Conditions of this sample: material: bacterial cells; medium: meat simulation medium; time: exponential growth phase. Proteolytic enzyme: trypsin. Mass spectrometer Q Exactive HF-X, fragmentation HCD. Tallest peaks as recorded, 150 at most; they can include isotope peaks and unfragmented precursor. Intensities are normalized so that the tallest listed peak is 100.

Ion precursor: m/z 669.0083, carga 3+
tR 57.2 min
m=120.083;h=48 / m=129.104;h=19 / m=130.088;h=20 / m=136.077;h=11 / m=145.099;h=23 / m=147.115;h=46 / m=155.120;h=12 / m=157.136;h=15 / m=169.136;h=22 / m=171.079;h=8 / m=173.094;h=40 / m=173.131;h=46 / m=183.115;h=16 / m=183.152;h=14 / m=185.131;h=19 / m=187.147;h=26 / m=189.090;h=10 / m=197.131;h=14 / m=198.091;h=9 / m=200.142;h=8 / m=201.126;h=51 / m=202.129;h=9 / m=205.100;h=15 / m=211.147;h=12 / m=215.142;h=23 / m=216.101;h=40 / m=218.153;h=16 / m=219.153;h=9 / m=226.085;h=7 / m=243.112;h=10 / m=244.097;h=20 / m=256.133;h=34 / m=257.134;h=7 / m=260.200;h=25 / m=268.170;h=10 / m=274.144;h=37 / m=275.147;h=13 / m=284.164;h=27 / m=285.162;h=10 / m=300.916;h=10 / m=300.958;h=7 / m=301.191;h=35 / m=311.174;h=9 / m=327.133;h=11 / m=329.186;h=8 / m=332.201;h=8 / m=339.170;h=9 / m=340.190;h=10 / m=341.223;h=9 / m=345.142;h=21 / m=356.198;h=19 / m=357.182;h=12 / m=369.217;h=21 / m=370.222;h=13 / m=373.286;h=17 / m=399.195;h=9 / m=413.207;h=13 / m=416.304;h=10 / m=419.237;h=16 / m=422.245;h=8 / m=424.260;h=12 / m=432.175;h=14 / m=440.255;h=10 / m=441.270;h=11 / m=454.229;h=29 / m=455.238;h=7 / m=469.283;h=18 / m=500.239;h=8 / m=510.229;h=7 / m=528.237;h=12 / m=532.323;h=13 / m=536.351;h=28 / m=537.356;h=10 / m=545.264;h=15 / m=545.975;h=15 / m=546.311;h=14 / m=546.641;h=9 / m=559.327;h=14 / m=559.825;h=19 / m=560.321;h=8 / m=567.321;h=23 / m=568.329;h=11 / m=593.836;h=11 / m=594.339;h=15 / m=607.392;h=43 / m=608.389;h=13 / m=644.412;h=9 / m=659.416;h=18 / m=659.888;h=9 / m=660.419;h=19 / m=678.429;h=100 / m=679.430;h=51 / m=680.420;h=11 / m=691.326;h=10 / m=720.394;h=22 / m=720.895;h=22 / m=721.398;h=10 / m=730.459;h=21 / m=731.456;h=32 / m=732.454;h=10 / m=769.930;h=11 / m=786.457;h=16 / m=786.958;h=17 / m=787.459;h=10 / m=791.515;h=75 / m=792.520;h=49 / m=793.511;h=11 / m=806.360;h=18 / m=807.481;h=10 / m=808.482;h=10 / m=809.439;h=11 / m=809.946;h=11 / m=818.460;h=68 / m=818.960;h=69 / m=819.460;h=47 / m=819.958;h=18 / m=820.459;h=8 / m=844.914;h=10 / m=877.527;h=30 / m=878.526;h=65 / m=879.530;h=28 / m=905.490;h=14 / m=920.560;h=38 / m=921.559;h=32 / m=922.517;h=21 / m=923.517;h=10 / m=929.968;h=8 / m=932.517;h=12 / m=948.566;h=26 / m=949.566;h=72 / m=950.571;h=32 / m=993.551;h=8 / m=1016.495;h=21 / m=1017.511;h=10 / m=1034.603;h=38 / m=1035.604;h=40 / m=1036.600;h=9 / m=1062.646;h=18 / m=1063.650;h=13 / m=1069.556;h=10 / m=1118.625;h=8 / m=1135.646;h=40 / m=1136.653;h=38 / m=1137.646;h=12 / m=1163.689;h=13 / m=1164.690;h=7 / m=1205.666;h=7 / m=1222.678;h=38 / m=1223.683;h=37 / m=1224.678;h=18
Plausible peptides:
1) FGLAEEDYSWYLDLRK	fairly high, 90%
Modified residues: none | Error: +20.0 ppm | Matched intensity: 7% | From protein: Asparagine--tRNA ligase (asnS, A0AAW8RH71) | Residues: 376-391 | Protein's organism: Carnobacterium divergens | Order not shown by the fragments: F1-G2, L3-S9, L12-D13, L14-R15
Labelled peaks: [(147.115, "y1+"), (416.304, "y3+"), (644.412, "y5+"), (807.481, "y6+"), (993.551, "y7+"), (205.100, "b2+"), (129.104, "y1-H2O+"), (130.088, "y1-NH3+"), (200.142, "y3-NH3++"), (120.083, "immonium F"), (136.077, "immonium Y"), (808.482, "y6+ isotope")]
Probably co-isolated: ISTNELAAYLIK (2+), giving b2+ 201.126, y2+ 260.200, y3+ 373.286, y4+ 536.351, b5+ 545.264, y5+ 607.392, y6+ 678.429, y7+ 791.515, y8+ 920.560, y9+ 1034.603, y10+ 1135.646, y11+ 1222.678